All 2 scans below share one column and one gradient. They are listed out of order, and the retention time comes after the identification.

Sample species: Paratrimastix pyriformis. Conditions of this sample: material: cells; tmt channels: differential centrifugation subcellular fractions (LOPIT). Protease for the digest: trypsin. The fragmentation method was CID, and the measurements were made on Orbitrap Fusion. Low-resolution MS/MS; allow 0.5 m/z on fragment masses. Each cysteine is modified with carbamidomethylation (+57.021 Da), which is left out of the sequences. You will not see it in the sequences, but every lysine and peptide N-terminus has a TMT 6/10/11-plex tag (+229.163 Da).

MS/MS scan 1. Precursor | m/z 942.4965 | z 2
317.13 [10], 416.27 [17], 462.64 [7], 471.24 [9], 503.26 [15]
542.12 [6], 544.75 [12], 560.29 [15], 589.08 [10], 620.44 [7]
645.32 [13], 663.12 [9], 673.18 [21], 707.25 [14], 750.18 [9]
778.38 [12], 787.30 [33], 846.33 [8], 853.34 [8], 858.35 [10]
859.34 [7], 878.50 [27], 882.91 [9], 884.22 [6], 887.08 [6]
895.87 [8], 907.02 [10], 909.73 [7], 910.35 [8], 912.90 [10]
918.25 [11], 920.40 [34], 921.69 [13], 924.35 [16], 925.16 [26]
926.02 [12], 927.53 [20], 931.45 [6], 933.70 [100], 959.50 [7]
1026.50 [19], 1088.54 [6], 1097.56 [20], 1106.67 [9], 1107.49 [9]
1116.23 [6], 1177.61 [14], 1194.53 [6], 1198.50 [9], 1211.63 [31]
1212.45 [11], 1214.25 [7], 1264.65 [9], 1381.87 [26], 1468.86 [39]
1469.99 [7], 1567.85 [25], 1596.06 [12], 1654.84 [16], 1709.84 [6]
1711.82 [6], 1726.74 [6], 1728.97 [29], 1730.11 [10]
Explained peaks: y5 = 620.44; y6 = 707.25; y7 = 778.38; y9 = 1026.50; y10 = 1097.56; y11 = 1211.63; y12(2+) = 663.12; y13 = 1381.87; y14 = 1468.86; y15 = 1567.85; b1 = 317.13; b2 = 416.27; b3 = 503.26; b4 = 560.29; b5 = 673.18; b6 = 787.30; b7 = 858.35; b8 = 959.50; b9 = 1106.67; b10 = 1177.61; b11 = 1264.65; b14 = 1596.06; b15 = 1709.84; y11-NH3 = 1194.53; b4-H2O = 542.12; b9-H2O = 1088.54; a5 = 645.32; a8 = 931.45; prec-H2O(2+) = 933.70; b7 13C = 859.34; y11 13C = 1212.45; y14 13C = 1469.99
Sequence: SVSGLNATFASSMINR
Match confidence: 99%
Other contenders: none
tR = 107.9 min

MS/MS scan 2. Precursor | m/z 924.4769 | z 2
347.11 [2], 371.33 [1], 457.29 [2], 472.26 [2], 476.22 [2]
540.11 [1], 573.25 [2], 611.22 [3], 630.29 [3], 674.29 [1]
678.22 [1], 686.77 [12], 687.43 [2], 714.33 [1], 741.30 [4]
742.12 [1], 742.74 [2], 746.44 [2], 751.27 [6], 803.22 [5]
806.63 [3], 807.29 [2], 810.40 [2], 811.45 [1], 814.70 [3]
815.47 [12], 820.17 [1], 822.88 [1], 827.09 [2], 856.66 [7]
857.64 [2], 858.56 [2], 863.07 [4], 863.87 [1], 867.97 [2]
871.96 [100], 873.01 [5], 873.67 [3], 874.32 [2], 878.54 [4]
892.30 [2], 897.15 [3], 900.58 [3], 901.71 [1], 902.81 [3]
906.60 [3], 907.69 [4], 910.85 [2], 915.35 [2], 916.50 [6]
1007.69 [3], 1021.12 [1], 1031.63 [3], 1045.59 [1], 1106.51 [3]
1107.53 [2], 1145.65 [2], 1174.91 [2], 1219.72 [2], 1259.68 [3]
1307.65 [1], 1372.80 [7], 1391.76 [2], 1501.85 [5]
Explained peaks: y4 = 476.22; b3 = 573.25; b6 = 916.50; b7 = 1031.63; b8 = 1145.65; b9 = 1259.68; b10 = 1372.80; b11 = 1501.85; b12(2+) = 815.47
Sequence: ELTTEIDNNIEQIS
Match confidence: 99%
Other contenders: none
tR = 125.7 min